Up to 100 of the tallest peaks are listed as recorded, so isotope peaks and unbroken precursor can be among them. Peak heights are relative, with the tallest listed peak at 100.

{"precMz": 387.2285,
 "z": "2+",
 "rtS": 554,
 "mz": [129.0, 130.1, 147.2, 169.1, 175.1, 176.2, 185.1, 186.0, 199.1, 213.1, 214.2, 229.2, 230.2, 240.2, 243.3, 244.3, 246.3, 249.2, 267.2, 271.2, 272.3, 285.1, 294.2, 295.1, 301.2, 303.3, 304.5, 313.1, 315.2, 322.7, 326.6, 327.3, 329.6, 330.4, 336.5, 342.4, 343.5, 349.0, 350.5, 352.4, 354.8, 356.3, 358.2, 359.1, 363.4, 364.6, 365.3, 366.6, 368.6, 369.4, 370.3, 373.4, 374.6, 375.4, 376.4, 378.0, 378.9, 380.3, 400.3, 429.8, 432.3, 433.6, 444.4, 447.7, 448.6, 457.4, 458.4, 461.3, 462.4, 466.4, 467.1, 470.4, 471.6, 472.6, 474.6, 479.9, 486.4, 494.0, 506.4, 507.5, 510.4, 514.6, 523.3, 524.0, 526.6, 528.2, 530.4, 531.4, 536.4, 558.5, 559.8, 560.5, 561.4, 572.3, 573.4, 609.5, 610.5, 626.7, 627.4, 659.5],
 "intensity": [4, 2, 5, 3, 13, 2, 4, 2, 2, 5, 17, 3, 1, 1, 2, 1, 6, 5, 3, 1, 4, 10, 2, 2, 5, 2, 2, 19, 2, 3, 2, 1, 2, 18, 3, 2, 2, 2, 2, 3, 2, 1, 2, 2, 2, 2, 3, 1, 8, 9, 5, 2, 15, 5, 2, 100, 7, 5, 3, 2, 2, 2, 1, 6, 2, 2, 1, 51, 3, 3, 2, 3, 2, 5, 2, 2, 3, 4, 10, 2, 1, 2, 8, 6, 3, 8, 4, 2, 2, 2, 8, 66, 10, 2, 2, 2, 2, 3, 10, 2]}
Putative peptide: GGVVSQVK
Probability: 0.99
Lower-ranked matches: -
Chemical formula: C33H60N10O11
Mass error: -2.4 ppm
Intensity explained: 55%
Neutral mass: 772.442 Da
Fragment assignments:
147.2	y1
246.3	y2
374.6	y3
461.3	y4
560.5	y5
659.5	y6
330.4	y6^2+
214.2	b3
313.1	b4
400.3	b5
528.2	b6
627.4	b7
378.0	precursor-H2O^2+
462.4	y4 iso1
561.4	y5 iso1

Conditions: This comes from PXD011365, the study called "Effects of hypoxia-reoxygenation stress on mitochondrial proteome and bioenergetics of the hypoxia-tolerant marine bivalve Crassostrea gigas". The sample material stems from Magallana gigas. Experimental condition: material: gill mitochondria. Protein digestion was performed with trypsin. Fragmentation was done with CID. Low-resolution MS/MS; allow 0.5 m/z on fragment masses.